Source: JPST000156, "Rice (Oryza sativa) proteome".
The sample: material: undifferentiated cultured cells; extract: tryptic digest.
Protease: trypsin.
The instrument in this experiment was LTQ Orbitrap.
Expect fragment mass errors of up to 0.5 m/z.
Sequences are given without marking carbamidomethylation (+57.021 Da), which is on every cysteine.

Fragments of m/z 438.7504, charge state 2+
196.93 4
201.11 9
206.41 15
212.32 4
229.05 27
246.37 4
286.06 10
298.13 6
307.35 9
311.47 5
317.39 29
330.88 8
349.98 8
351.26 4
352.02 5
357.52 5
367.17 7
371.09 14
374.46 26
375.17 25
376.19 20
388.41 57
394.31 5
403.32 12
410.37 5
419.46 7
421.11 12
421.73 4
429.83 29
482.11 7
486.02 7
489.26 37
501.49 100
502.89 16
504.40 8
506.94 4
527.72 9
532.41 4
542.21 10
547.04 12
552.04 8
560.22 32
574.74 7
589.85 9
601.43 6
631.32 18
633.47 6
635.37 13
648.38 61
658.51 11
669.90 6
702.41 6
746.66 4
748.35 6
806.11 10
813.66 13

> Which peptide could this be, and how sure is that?
DLFLAAAR, 98%

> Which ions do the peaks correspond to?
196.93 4 ?
201.11 9 a2
206.41 15 ?
212.32 4 ?
229.05 27 b2
246.37 4 ?
286.06 10 ?
298.13 6 ?
307.35 9 ?
311.47 5 ?
317.39 29 y3
330.88 8 ?
349.98 8 ?
351.26 4 ?
352.02 5 ?
357.52 5 ?
367.17 7 ?
371.09 14 ?
374.46 26 ?
375.17 25 ?
376.19 20 ?
388.41 57 y4
394.31 5 ?
403.32 12 ?
410.37 5 ?
419.46 7 ?
421.11 12 ?
421.73 4 ?
429.83 29 p-H2O 2+
482.11 7 ?
486.02 7 ?
489.26 37 b4
501.49 100 y5
502.89 16 ?
504.40 8 ?
506.94 4 ?
527.72 9 ?
532.41 4 a5
542.21 10 b5-H2O
547.04 12 ?
552.04 8 ?
560.22 32 b5
574.74 7 ?
589.85 9 ?
601.43 6 ?
631.32 18 b6
633.47 6 ?
635.37 13 ?
648.38 61 y6
658.51 11 ?
669.90 6 ?
702.41 6 b7
746.66 4 ?
748.35 6 ?
806.11 10 ?
813.66 13 ?

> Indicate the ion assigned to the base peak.
You are looking at y5 at m/z 501.49, which corresponds to the last 5 residues (LAAAR), charge 1+.